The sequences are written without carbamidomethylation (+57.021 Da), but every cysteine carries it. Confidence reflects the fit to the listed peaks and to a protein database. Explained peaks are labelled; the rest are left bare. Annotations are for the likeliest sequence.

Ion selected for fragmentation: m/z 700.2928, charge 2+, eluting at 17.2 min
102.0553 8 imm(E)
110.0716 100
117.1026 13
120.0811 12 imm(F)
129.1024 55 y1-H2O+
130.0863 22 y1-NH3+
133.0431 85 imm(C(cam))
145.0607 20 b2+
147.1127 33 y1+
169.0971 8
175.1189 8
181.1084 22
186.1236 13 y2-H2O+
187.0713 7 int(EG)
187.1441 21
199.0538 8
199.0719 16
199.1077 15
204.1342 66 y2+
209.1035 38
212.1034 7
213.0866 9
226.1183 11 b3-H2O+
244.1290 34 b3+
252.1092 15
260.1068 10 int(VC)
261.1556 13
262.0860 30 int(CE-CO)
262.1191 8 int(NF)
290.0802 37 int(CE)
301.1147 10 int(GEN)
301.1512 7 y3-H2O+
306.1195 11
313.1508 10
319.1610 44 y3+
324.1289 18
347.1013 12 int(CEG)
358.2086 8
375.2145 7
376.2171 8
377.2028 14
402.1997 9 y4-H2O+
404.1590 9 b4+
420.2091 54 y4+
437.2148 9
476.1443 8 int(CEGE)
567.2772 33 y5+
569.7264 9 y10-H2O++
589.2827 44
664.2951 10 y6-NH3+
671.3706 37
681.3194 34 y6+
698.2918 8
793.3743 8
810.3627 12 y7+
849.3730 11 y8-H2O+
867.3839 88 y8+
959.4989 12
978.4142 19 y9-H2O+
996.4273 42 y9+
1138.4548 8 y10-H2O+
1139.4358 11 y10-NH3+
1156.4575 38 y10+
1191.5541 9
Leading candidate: SGVCEGENFTDGK
Estimated probability: 99%
Mods: only the fixed ones | Calculated monoisotopic mass: 1398.5722 Da | Backbone bonds with an ion: 11 of 12 | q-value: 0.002 | From protein: Trigger factor (tig, A0AA91DD60) | Position in protein: 167-179 | Termini: one end was not made by the enzyme | Residues whose order the peaks leave open: S1-G2

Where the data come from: The material is from Methylomonas sp. Sample details: strain: DH-1; material: cells; medium: nitrate mineral salts medium with 20% methane. Proteolysis was carried out with trypsin. Precursors were fragmented using HCD; instrument: Q Exactive Plus.